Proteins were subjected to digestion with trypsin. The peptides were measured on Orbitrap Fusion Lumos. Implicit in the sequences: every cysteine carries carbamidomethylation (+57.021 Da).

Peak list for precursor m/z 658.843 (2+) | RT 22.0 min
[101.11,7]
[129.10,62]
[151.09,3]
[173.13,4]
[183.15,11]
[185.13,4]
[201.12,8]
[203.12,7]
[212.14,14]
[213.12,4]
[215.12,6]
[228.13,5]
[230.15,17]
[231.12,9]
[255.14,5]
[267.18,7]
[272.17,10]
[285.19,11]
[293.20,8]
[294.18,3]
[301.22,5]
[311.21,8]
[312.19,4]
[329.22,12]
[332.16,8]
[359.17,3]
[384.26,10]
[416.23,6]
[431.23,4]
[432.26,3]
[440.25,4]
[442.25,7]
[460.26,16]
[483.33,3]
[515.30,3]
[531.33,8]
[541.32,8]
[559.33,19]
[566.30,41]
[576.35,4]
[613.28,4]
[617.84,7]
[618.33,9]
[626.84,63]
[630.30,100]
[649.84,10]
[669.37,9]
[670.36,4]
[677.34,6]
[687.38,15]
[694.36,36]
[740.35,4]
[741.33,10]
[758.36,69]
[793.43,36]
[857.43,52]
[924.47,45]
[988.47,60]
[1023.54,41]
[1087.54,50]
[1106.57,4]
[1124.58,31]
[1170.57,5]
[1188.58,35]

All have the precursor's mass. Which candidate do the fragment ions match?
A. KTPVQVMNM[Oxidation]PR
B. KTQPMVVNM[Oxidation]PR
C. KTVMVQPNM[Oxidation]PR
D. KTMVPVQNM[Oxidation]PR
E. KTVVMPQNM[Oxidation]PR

C
The counts of b and y ions that match are 4 for A, 4 for B, 12 for C, 6 for D and 8 for E.

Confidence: 99%
Annotated peaks: y5 (630.30), y6 (758.36), precursor-CH4SO^2 (626.84), y8 (988.47), y7 (857.43), y9 (1087.54), y8-CH4SO (924.47), y5-CH4SO (566.30), y9-CH4SO (1023.54), y6-CH4SO (694.36), y7-CH4SO (793.43), y10 (1188.58), y10-CH4SO (1124.58), b5 (559.33), b2 (230.15), b4 (460.26), b6 (687.38), b2-H2O (212.14), b3 (329.22), precursor-H2O^2 (649.84), y6-NH3 (741.33), y2 (272.17), b6-H2O (669.37), internal-VM (231.12), a5 (531.33), b3-H2O (311.21), b5-H2O (541.32), internal-TVM (332.16), internal-TV (201.12), a1 (101.11), internal-VM-CO (203.12), b4-H2O (442.25), internal-VQ (228.13), y2-NH3 (255.14), a3 (301.22), y10-H2O (1170.57), y5-NH3 (613.28), b6-NH3 (670.36), internal-TVMV (431.23), internal-TV-CO (173.13), b2-NH3 (213.12), b3-NH3 (312.19), a4 (432.26), internal-MVQ (359.17)